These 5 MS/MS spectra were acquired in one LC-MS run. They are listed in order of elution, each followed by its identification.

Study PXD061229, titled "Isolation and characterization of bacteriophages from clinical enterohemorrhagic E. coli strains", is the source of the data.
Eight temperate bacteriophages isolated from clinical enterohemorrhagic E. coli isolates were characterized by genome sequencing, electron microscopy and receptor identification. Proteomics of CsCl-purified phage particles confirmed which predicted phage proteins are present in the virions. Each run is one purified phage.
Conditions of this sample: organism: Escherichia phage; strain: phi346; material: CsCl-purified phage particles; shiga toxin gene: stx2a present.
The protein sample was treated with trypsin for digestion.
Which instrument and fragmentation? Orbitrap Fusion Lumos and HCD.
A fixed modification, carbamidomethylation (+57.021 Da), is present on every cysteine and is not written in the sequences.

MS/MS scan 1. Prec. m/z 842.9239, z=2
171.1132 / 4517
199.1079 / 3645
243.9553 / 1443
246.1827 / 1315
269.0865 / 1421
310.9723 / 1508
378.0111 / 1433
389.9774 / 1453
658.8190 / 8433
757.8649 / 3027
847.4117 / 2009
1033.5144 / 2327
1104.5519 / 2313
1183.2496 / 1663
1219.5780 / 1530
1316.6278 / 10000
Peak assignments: 246.1827 -> y2+ +VK, 847.4117 -> y7+, 1033.5144 -> y9+ +SV, 1104.5519 -> y10+ +A, 1219.5780 -> y11+ +D, 1316.6278 -> y12+ +P, 658.8190 -> y12++, 757.8649 -> y14++ +PT, 171.1132 -> b2+ +VA, 199.1079 -> PT internal
Proposed peptide: VAPTPDASVEQTQDVK
How sure: 90%

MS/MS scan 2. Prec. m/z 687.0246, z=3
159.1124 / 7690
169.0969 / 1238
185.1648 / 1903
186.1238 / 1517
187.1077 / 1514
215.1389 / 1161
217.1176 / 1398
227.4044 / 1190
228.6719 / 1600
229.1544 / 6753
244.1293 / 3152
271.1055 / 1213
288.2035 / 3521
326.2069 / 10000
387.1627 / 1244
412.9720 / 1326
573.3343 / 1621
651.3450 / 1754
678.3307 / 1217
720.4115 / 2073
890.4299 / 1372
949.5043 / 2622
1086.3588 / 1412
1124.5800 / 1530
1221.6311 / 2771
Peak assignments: 288.2035 -> y2+ +IR, 573.3343 -> y5+ +AVD, 720.4115 -> y6+ +F, 1124.5800 -> y10+, 1221.6311 -> y11+ +P, 187.1077 -> b2+ +SV, 169.0969 -> b2-H2O+, 159.1124 -> a2+
Proposed peptide: SVSVINHTPPGSYFAVDIR
How sure: 90%

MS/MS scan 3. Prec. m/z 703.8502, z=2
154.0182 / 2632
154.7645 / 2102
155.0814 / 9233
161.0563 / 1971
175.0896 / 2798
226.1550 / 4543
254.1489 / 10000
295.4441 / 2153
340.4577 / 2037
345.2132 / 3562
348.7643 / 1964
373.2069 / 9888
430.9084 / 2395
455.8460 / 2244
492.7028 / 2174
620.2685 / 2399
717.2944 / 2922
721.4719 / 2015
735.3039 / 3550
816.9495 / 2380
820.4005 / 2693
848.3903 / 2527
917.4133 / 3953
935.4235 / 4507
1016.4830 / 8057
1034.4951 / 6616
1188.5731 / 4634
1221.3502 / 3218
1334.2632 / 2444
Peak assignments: 373.2069 -> y4+, 735.3039 -> b6+, 848.3903 -> b7+ +I, 935.4235 -> b8+ +S, 1034.4951 -> b9+ +V, 1188.5731 -> b11+ +PG, 717.2944 -> b6-H2O+, 917.4133 -> b8-H2O+, 1016.4830 -> b9-H2O+, 820.4005 -> a7+, 155.0814 -> PG internal, 254.1489 -> VPG internal
Proposed peptide: FSDFTHISVPGVT
How sure: 90%

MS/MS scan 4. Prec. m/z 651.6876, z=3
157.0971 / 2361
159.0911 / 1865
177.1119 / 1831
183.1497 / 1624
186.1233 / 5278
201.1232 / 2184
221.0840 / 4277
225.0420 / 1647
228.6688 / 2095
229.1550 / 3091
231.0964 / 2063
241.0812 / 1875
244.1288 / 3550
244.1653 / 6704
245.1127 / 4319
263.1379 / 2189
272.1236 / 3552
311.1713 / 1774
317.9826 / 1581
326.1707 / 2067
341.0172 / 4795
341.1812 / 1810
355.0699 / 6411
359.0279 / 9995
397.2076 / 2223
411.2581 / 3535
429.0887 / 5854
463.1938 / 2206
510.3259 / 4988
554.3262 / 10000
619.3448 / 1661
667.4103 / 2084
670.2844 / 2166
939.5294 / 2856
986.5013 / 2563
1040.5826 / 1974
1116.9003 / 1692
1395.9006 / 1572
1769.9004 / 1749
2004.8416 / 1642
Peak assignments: 244.1653 -> y2+ +PK, 554.3262 -> y5+ +PVN, 667.4103 -> y6+ +I, 939.5294 -> y9+ +SGQ, 1040.5826 -> y10+ +T, 157.0971 -> b2+ +GV, 272.1236 -> b3+ +D, 341.1812 -> y3-NH3+, 670.2844 -> b7-NH3+, 244.1288 -> a3+, 311.1713 -> PVN internal
Proposed peptide: GVDLGNMIITSGQIPVNPK
How sure: 90%

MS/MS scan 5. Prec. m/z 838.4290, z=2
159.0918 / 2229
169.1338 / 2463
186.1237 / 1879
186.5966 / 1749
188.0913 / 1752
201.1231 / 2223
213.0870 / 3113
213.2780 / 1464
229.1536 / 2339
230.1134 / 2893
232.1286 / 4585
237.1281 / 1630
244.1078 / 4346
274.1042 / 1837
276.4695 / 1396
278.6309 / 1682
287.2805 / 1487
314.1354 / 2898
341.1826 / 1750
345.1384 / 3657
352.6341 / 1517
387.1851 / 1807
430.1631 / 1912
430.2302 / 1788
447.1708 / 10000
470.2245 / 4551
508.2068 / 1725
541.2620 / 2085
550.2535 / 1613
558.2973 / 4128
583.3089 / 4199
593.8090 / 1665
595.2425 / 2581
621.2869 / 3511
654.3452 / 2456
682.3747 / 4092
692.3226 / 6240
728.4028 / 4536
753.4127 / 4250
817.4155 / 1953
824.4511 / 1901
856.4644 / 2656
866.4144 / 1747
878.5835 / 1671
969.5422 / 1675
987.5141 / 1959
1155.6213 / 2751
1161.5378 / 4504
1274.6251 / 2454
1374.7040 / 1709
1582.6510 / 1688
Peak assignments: 232.1286 -> y2+ +VN, 230.1134 -> b3+ +AAS, 345.1384 -> b4+ +D, 621.2869 -> b6+ +IY, 692.3226 -> b7+ +A, 1161.5378 -> b12+, 1274.6251 -> b13+ +I, 274.1042 -> ASD internal, 341.1826 -> PVSG internal, 387.1851 -> ASDI internal, 470.2245 -> PVSGE internal, 583.3089 -> PVSGEI internal
Proposed peptide: AASDIYAPVSGEIVAVN
How sure: 85%